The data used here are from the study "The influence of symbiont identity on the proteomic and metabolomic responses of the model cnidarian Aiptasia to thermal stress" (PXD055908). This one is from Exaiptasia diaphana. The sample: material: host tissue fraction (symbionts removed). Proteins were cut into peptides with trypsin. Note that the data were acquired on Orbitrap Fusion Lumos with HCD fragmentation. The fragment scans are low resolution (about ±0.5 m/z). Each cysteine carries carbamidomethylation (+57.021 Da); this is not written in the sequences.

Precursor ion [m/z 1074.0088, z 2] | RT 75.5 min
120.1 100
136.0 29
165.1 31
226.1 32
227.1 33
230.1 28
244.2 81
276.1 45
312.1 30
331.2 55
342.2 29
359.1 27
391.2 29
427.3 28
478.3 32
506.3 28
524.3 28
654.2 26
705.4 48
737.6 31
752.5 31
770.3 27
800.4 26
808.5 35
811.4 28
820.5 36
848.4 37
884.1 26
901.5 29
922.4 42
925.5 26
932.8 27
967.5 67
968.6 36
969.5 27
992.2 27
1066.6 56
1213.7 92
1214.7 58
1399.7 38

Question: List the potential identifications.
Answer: FQDDQNSVFVFDNLFSPK [0.99]

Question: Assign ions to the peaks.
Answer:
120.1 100 ?
136.0 29 ?
165.1 31 ?
226.1 32 y2-H2O
227.1 33 y2-NH3
230.1 28 ?
244.2 81 y2
276.1 45 b2
312.1 30 ?
331.2 55 y3
342.2 29 ?
359.1 27 ?
391.2 29 b3
427.3 28 ?
478.3 32 y4
506.3 28 b4
524.3 28 ?
654.2 26 ?
705.4 48 y6
737.6 31 ?
752.5 31 ?
770.3 27 ?
800.4 26 ?
808.5 35 ?
811.4 28 ?
820.5 36 y7
848.4 37 ?
884.1 26 ?
901.5 29 ?
922.4 42 ?
925.5 26 ?
932.8 27 ?
967.5 67 y8
968.6 36 y8 M+1
969.5 27 ?
992.2 27 ?
1066.6 56 y9
1213.7 92 y10
1214.7 58 y10 M+1
1399.7 38 y12